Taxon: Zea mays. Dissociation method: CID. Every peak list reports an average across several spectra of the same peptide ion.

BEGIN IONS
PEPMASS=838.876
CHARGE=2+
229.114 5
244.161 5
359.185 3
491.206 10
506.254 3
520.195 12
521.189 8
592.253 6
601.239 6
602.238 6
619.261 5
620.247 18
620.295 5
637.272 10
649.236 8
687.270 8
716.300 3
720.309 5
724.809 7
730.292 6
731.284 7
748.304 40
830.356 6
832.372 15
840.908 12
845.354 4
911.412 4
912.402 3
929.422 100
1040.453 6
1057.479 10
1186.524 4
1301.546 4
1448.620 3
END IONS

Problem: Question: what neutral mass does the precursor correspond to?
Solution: 1675.737 Da, from (m/z − 1.00728) × 2.

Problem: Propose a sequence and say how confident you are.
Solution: VEFDEQPPDNFDPK
P(correct): 99%

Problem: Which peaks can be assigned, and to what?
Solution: y2 at 244.161 | y3 at 359.185 | y4 at 506.254 | y5 at 620.295 | y7 at 832.372 | y8 at 929.422 | y9 at 1057.479 | y10 at 1186.524 | y11 at 1301.546 | y12 at 1448.620 | y12^2 at 724.809 | b2 at 229.114 | b4 at 491.206 | b5 at 620.247 | b6 at 748.304 | b7 at 845.354 | y8-18 at 911.412 | y8-17 at 912.402 | y9-17 at 1040.453 | y12-17^2 at 716.300 | b5-18 at 602.238 | b6-18 at 730.292 | b6-17 at 731.284 | a5 at 592.253 | a6 at 720.309 | parent-17^2 at 830.356 | int. FDEQ at 520.195 | int. FDEQ 13C at 521.189

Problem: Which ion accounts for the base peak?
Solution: You are looking at y8 at m/z 929.422, which corresponds to the last 8 residues (PPDNFDPK), charge 1+.

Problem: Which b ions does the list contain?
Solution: b2, b4, b5, b6 and b7.

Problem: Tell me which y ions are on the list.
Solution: y2, y3, y4, y5, y7, y8, y9, y10, y11 and y12.